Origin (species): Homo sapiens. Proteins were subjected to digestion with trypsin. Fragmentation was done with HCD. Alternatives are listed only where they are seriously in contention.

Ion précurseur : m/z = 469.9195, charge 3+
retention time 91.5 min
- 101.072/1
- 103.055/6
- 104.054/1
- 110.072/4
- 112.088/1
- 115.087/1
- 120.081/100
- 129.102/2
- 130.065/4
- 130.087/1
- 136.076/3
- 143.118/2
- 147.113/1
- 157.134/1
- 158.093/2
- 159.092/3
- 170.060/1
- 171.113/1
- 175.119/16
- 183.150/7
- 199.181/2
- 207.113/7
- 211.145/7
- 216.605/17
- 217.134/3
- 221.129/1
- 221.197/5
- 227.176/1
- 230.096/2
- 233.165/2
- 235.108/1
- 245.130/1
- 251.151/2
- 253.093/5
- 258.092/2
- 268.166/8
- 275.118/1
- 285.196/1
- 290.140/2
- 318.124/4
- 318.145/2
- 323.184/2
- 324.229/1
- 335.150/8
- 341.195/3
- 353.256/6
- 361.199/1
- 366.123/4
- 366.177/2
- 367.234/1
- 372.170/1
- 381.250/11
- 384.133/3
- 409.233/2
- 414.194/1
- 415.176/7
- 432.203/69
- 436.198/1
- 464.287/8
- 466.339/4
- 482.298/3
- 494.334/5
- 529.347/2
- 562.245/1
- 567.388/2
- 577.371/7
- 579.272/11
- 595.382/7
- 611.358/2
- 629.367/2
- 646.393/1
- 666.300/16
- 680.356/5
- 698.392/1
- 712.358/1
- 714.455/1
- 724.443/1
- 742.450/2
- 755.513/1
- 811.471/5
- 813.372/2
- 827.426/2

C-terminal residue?
Arginine, R.

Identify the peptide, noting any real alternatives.
LPLGLTFSFPC(cam)R, secure, 99%

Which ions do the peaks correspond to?
120.081,imm. F
432.203,y3
216.605,y3^2+
666.300,y5
175.119,y1
579.272,y4
381.250,b4
268.166,int. PLG
335.150,y2
415.176,y3-NH3
595.382,b6
207.113,int. FS-CO
577.371,b6-H2O
183.150,a2
211.145,b2
353.256,a4
811.471,b8-H2O
494.334,b5
466.339,a5
318.124,y2-NH3
217.134,int. FP-CO
482.298,int. PLGLT
258.092,int. PC(cam)
567.388,a6
158.093,y1-NH3
813.372,y6
230.096,int. PC(cam)-CO
742.450,b7
143.118,int. LG-CO
290.140,y4^2+
629.367,int. PLGLTF
324.229,b3
724.443,b7-H2O
714.455,a7
414.194,y3-H2O
235.108,int. FS
245.130,int. FP
112.088,imm. R-NH3
171.113,int. LG
562.245,y4-NH3

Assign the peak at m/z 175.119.
Ion: y1. m/z: 175.119. Corresponds to the last residue (R), charge 1+.

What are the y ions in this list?
y1, y2, y3, y4, y5 and y6.

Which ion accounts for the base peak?
Peak at m/z 120.081, assigned imm. F: the immonium ion of phenylalanine.